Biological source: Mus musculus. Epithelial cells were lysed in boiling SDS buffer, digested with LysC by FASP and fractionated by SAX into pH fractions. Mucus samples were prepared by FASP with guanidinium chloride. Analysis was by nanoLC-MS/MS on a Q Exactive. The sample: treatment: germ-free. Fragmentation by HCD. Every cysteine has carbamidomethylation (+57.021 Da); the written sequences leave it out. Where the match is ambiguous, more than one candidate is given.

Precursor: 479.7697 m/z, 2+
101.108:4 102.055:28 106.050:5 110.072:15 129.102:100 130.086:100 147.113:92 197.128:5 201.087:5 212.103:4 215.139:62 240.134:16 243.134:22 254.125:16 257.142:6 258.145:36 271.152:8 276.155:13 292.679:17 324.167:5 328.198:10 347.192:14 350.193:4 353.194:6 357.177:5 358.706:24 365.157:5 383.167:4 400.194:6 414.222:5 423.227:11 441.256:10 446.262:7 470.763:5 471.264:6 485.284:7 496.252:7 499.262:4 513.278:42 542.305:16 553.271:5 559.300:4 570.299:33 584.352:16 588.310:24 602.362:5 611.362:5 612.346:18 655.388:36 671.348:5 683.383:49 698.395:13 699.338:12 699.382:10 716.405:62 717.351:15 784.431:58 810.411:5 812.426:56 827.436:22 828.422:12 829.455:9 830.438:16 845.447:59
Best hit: LENRVAEK
Probability: 0.99
Next best: none
Modifications: none | Chemical formula: C40H71N13O14 | Theoretical neutral mass: 957.5243 Da | Cleavages seen: 7 of 7 | Taxon: Mus musculus | Neutral mass: 957.525 Da | Specificity: one end was not made by the enzyme | Residues the ladder does not order: none
Ions assigned: y1-17 130.086, y1-18 129.102, y1 147.113, a2 215.139, y6 716.405, y7 845.447, a7 784.431, b7 812.426, b6 683.383, b4 513.278, a6 655.388, y2-18 258.145, Imm-E 102.055, y6^2 358.706, y7-18 827.436, b2 243.134, b5 612.346, y5-18^2 292.679, y5-18 584.352, y3 347.192, y2 276.155, y6-18 698.395, y7-17 828.422, y7^2 423.227, y6-17 699.382, int. NRVA 441.256, int. NR 271.152, y4 446.262, a4 485.284, b4-17 496.252, b4^2 257.142, int. ENR 400.194, int. AE 201.087, y5 602.362, b3 357.177, prec-18^2 470.763, y7-18^2 414.222, Imm-K 101.108, y6-17^2 350.193, int. ENRV 499.262